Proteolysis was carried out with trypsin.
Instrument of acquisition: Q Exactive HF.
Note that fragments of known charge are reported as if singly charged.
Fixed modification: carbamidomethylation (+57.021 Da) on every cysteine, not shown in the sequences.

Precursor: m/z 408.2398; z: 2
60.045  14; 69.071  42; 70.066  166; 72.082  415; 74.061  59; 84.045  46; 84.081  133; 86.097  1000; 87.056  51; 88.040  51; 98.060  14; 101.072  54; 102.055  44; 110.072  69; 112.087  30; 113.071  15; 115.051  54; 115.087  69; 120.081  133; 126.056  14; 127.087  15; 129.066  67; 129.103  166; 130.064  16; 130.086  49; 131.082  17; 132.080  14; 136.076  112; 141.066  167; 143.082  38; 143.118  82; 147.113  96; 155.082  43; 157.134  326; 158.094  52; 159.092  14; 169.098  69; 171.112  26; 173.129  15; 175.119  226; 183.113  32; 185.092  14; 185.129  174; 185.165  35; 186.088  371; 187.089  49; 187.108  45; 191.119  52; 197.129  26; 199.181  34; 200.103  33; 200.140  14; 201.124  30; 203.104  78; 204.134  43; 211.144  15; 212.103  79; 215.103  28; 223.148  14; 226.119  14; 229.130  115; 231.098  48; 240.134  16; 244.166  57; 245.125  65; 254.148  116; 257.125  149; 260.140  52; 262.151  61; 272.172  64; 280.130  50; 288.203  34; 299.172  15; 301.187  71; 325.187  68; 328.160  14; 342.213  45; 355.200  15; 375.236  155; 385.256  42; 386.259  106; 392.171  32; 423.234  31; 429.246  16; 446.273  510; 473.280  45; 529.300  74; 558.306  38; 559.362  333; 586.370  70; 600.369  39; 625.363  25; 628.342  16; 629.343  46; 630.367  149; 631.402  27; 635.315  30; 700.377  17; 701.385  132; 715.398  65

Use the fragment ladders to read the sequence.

Precursor m/z 408.2398, charge 2+, neutral mass 814.465 Da.

y series, C-terminal residue first, counted from water plus a proton (19.018):
y1 175.119: +156.101 = R
y2 262.151: +87.032 = S
y3 375.236: +113.085 = L/I
y4 446.273: +71.037 = A
y5 559.362: +113.089 = L/I
MH+ - last y ion: 256.11 = a mass that would fit Q + Q

We read the b series from the N-terminus, starting from a proton (1.007):
b? 115.051: +114.044 = a mass that would fit N, or G + G
b? 186.088: +71.037 = A
b? 257.125: +71.037 = A

From these steps alone: [114.044 Da]AALALSR. Each L may be isoleucine.

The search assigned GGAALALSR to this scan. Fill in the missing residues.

The gap of 114.044 is GG, calculated 114.043.
Its calculated mass is 814.466 Da, and the precursor gives 814.465.

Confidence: firm
Peak labels: y1 175.12 | y2 262.15 | y3 375.24 | y4 446.27 | y5 559.36 | b2 115.05 | b3 186.09 | b4 257.13 | y2-17 245.13 | y4-17 429.25 | y7-18(2+) 342.21 | b6-18 423.23 | a2 87.06 | a3 158.09 | a4 229.13 | int. GAA 200.10 | imm S 60.05 | imm L/I 86.10 | imm R-17 112.09 | b3 iso1 187.09